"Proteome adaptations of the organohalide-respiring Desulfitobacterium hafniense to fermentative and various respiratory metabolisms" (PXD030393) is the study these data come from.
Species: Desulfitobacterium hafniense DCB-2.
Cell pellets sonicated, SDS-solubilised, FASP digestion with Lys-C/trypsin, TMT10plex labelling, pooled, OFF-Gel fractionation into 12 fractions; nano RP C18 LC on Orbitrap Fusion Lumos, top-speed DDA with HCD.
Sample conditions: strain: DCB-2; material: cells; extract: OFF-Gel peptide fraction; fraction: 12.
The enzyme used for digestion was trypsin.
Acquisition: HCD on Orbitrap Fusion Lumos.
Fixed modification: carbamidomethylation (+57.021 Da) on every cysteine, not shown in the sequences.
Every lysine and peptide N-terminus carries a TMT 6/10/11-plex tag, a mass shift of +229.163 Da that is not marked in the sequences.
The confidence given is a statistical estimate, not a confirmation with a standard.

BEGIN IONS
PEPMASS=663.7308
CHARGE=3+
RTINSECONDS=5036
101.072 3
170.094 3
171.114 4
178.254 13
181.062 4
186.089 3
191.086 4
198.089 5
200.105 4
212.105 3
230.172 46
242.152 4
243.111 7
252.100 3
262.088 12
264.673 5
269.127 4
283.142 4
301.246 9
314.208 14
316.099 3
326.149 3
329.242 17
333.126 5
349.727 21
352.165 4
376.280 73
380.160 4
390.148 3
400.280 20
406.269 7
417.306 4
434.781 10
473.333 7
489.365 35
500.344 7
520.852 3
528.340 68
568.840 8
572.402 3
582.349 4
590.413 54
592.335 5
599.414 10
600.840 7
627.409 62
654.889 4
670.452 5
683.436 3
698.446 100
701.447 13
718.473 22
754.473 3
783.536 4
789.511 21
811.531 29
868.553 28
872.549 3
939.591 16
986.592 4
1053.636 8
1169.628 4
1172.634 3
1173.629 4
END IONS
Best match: VAQVALGANM[Oxidation]AQTIK
Confidence: high
Other candidates: none
Chemical formula: C81[13C]8H155N21[15N]2O25S
Calculated mass: 1988.1494 Da
Error: +10.6 ppm
Cleavages seen: 14 of 14
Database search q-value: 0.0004
Taxon: Desulfitobacterium hafniense
Precursor neutral mass: 1988.171 Da
Order not shown by the fragments: none
Fragment annotation:
376.28	y1
489.37	y2
590.41	y3
718.47	y4
789.51	y5
329.24	b1
400.28	b2
528.34	b3
627.41	b4
698.45	b5
811.53	b6
868.55	b7
939.59	b8
1053.64	b9
572.40	y3-H2O
701.45	y4-NH3
872.55	y6-CH4SO
986.59	y7-CH4SO
301.25	a1
500.34	a3
599.41	a4
670.45	a5
783.54	a6
171.11	internal VA
186.09	internal AN
200.11	internal AQ
242.15	internal ALG
243.11	internal GAN
262.09	internal NM[Oxidation]
333.13	internal ANM[Oxidation]
390.15	internal GANM[Oxidation]
101.07	Imm-Q
230.17	tag ion